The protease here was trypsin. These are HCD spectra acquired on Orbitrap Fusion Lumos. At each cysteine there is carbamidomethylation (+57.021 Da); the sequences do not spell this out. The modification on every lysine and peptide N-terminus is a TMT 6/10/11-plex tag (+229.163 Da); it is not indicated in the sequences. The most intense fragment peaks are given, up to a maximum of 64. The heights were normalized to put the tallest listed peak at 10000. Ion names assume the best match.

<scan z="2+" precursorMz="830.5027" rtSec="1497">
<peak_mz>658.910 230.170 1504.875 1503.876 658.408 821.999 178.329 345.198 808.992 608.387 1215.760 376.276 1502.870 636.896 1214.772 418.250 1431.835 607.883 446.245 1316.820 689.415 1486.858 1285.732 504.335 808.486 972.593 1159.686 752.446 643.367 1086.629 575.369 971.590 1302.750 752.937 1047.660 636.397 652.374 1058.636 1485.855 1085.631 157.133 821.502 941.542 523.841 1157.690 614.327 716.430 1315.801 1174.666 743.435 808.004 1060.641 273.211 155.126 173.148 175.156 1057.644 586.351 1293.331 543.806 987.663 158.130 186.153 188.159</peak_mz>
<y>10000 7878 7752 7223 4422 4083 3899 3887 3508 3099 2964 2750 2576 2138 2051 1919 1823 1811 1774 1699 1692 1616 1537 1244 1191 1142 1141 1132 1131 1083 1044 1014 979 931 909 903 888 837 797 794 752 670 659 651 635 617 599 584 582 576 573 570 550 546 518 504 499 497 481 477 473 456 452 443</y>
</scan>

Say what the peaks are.
y1+ (376.276); y2+ (504.335); y3+ (575.369); y4+ (689.415); y5++ (523.841); y7+ (1214.772); y7++ (607.883); y8+ (1315.801); y8++ (658.408); b1+ (345.198); b2+ (446.245); b4+ (614.327); b5+ (971.590); b6+ (1085.631); a2+ (418.250); a6+ (1057.644); prec-H2O++ (821.502); prec-NH3++ (821.999); intact tag (230.170); b5+ isotope (972.593)

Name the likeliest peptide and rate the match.
DTPAKNAQK
Posterior probability: 0.99

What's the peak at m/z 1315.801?
mz=1315.801; ion=y8+; description=the last 8 residues (TPAKNAQK), charge 1+